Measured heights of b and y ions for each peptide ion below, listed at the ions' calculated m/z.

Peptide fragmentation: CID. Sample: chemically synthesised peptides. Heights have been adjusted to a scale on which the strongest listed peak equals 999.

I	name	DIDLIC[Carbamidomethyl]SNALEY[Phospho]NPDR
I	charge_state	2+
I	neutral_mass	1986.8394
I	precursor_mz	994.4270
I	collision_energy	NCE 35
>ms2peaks
(344.145,230) = b3+
(387.199,310) = y3+
(457.229,380) = b4+
(501.242,869) = y4+
(529.221,60) = y8++
(570.313,380) = b5+
(586.243,60) = y9++
(629.759,20) = y10++
(709.774,150) = y11++
(730.344,260) = b6+
(744.271,879) = y5+
(766.316,190) = y12++
(817.376,150) = b7+
(822.858,230) = y13++
(873.314,999) = y6+
(880.371,210) = y14++
(931.419,190) = b8+
(936.914,300) = y15++
(986.398,400) = y7+
(1002.456,160) = b9+
(1057.435,410) = y8+
(1115.540,470) = b10+
(1171.478,360) = y9+
(1244.583,460) = b11+
(1258.510,669) = y10+
(1418.541,949) = y11+
(1487.612,559) = b12+
(1531.625,260) = y12+
(1601.655,440) = b13+
(1644.709,20) = y13+
(1698.708,30) = b14+
(1759.736,10) = y14+
(1813.735,100) = b15+

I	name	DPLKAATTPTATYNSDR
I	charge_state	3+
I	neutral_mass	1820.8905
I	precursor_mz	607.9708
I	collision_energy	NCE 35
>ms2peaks
(290.146,10) = y2+
(326.171,20) = b3+
(327.646,20) = y5++
(377.178,50) = y3+
(378.170,40) = y6++
(399.721,20) = b8++
(413.688,30) = y7++
(454.266,30) = b4+
(491.221,230) = y4+
(498.772,110) = b10++
(512.738,290) = y9++
(525.303,260) = b5+
(534.290,150) = b11++
(584.814,260) = b12++
(596.340,999) = b6+
(654.284,240) = y5+
(666.346,90) = b13++
(684.823,20) = y13++
(697.388,50) = b7+
(723.367,70) = b14++
(748.871,20) = y14++
(755.332,230) = y6+
(766.883,40) = b15++
(798.436,380) = b8+
(824.397,20) = b16++
(826.369,50) = y7+
(927.417,20) = y8+
(996.536,30) = b10+
(1024.469,20) = y9+
(1067.573,20) = b11+
(1168.621,10) = b12+

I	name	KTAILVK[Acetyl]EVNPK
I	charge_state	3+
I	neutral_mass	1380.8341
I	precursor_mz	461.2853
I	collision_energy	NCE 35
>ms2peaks
(147.113,10) = y1+
(244.166,380) = y2+
(264.181,20) = b5++
(293.663,20) = y5++
(301.187,20) = b3+
(313.715,180) = b6++
(358.208,280) = y3+
(378.716,699) = y6++
(398.768,999) = b7++
(414.271,230) = b4+
(428.250,769) = y7++
(484.792,120) = y8++
(512.824,320) = b9++
(527.355,719) = b5+
(541.334,30) = y9++
(569.845,230) = b10++
(576.853,10) = y10++
(586.320,939) = y5+
(618.372,30) = b11++
(626.424,380) = b6+
(627.377,120) = y11++
(756.425,420) = y6+
(796.529,60) = b7+
(855.493,50) = y7+
(925.572,20) = b8+

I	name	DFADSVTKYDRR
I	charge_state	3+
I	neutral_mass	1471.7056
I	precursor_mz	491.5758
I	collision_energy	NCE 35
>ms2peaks
(166.114,20) = y2++
(175.119,30) = y1+
(263.103,80) = b2+
(331.220,30) = y2+
(334.140,10) = b3+
(419.730,10) = y6++
(469.264,20) = y7++
(512.780,80) = y8++
(570.294,160) = y9++
(605.812,999) = y10++

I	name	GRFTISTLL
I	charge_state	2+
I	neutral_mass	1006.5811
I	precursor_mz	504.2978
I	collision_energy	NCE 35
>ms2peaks
(245.186,74) = y2+
(346.234,21) = y3+
(382.208,32) = b7++
(433.266,106) = y4+
(438.751,999) = b8++
(462.246,21) = b4+
(546.350,11) = y5+
(575.330,181) = b5+
(662.362,64) = b6+
(763.410,213) = b7+
(876.494,244) = b8+

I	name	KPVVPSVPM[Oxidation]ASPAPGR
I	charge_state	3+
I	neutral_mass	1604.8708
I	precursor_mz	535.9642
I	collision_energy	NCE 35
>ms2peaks
(249.145,30) = y5++
(292.661,20) = y6++
(329.193,30) = y3+
(402.753,20) = b8++
(424.292,100) = b4+
(450.224,999) = y9++
(476.270,50) = b9++
(497.283,380) = y5+
(511.789,70) = b10++
(555.305,180) = b11++
(584.315,60) = y6+
(591.800,80) = y12++
(608.377,10) = b6+
(639.350,20) = b13++
(655.352,60) = y7+
(707.445,509) = b7+
(802.388,10) = y8+
(899.440,10) = y9+
(1109.602,20) = b11+

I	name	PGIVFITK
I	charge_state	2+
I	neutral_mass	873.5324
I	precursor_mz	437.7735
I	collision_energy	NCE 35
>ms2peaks
(147.113,110) = y1+
(155.081,370) = b2+
(248.160,210) = y2+
(268.166,400) = b3+
(304.194,20) = y5++
(361.245,140) = y3+
(367.234,240) = b4+
(389.247,30) = y7++
(508.313,490) = y4+
(514.302,190) = b5+
(607.381,899) = y5+
(627.386,170) = b6+
(720.465,539) = y6+
(728.434,110) = b7+
(777.487,999) = y7+

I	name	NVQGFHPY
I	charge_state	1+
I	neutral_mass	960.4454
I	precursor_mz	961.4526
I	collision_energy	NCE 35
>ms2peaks
(279.134,20) = y2+
(342.177,30) = b3+
(399.199,20) = b4+
(416.193,100) = y3+
(546.267,40) = b5+
(563.261,10) = y4+
(620.283,80) = y5+
(683.326,999) = b6+
(748.341,50) = y6+
(780.379,100) = b7+
(847.410,30) = y7+

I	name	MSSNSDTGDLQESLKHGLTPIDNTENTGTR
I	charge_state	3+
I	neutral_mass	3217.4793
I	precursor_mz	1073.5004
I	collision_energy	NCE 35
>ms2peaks
(420.155,20) = b4+
(434.236,30) = y4+
(504.223,20) = y9++
(507.187,30) = b5+
(548.279,90) = y5+
(609.291,50) = y11++
(622.214,90) = b6+
(659.815,70) = y12++
(677.321,50) = y6+
(716.357,20) = y13++
(723.261,60) = b7+
(744.868,30) = y14++
(778.369,60) = y7+
(780.283,30) = b8+
(797.357,30) = b15++
(813.398,300) = y15++
(865.886,50) = b16++
(877.445,270) = y16++
(892.412,729) = y8+
(894.397,180) = b17++
(895.310,160) = b9+
(933.987,210) = y17++
(950.939,400) = b18++
(977.503,280) = y18++
(1001.463,230) = b19++
(1007.439,230) = y9+
(1008.394,170) = b10+
(1042.024,220) = y19++
(1049.989,70) = b20++
(1106.054,70) = y20++
(1106.531,160) = b21++
(1120.523,50) = y10+
(1136.452,30) = b11+
(1162.596,559) = y21++
(1164.045,390) = b22++
(1217.576,999) = y11+
(1221.066,70) = b23++
(1248.620,420) = y23++
(1265.495,60) = b12+
(1271.590,20) = b24++
(1299.144,809) = y24++
(1318.623,390) = y12+
(1336.111,60) = b25++
(1352.527,10) = b13+
(1356.657,100) = y25++
(1393.133,90) = b26++
(1400.173,300) = y26++
(1431.707,70) = y13+
(1443.656,20) = b27++
(1457.195,140) = y27++
(1465.611,60) = b14+
(1472.167,10) = b28++
(1488.729,210) = y14+
(1500.711,160) = y28++
(1522.691,40) = b29++
(1544.227,80) = y29++
(1593.706,40) = b15+
(1625.788,100) = y15+
(1900.870,20) = b18+

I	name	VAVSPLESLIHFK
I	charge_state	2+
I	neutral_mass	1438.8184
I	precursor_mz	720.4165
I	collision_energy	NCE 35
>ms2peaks
(270.181,40) = b3+
(294.181,100) = y2+
(357.213,110) = b4+
(431.240,140) = y3+
(454.266,10) = b5+
(493.787,10) = y8++
(542.313,440) = y9++
(544.324,140) = y4+
(567.350,30) = b6+
(585.830,799) = y10++
(635.364,629) = y11++
(657.408,50) = y5+
(670.882,140) = y12++
(696.393,50) = b7+
(744.440,160) = y6+
(783.425,20) = b8+
(873.483,130) = y7+
(896.509,50) = b9+
(986.567,70) = y8+
(1009.593,100) = b10+
(1083.620,999) = y9+
(1146.652,120) = b11+
(1170.652,330) = y10+
(1269.720,80) = y11+
(1293.720,70) = b12+

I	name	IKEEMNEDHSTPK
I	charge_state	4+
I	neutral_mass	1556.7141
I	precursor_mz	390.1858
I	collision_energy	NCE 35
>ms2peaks
(242.186,20) = b2+
(244.166,30) = y2+
(285.156,40) = y5++
(309.810,30) = y8+++
(316.160,60) = b5++
(342.669,100) = y6++
(353.491,40) = y9+++
(373.181,40) = b6++
(376.166,30) = b9+++
(407.190,100) = y7++
(432.245,30) = y4+
(437.702,30) = b7++
(464.212,579) = y8++
(471.210,70) = b12+++
(482.217,999) = y12+++
(495.216,10) = b8++
(500.271,40) = b4+
(529.732,70) = y9++
(631.312,20) = b5+
(657.785,20) = b11++
(658.775,30) = y11++
(684.331,20) = y6+